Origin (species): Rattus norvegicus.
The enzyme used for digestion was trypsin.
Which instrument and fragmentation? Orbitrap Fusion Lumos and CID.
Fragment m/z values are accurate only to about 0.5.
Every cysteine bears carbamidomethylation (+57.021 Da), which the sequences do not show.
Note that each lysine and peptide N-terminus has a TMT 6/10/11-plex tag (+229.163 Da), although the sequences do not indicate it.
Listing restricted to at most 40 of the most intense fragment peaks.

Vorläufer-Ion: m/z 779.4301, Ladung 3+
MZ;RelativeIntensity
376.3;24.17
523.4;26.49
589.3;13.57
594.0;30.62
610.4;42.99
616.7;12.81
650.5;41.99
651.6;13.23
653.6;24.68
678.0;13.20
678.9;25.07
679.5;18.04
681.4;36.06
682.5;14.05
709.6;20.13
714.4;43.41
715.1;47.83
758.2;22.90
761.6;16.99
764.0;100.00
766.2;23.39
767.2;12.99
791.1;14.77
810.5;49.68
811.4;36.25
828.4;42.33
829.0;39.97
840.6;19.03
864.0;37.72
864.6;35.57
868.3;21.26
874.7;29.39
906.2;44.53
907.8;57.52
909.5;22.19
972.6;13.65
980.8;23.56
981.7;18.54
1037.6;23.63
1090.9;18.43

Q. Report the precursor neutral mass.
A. First m/z − 1.00728, then × 3: 2335.268 Da.

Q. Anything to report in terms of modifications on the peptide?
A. Nope.

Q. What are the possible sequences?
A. SRDPTEVTAIGAVEASFK (99%)

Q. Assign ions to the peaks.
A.
ion	m/z
b13²⁺	764.0
b16²⁺	907.8
y5	810.5
b12²⁺	714.4
y3	610.4
b14²⁺	828.4
b10²⁺	650.5
b15²⁺	864.0
y4	681.4
b9²⁺	594.0
y2	523.4
b11²⁺	678.9
y1	376.3
y8	1037.6
y6	909.5
y4+i	682.5

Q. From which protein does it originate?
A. Pyruvate kinase PKLR (Pklr, P12928), residues 448 to 465.

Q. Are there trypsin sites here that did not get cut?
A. 1; cleavage was missed after R2.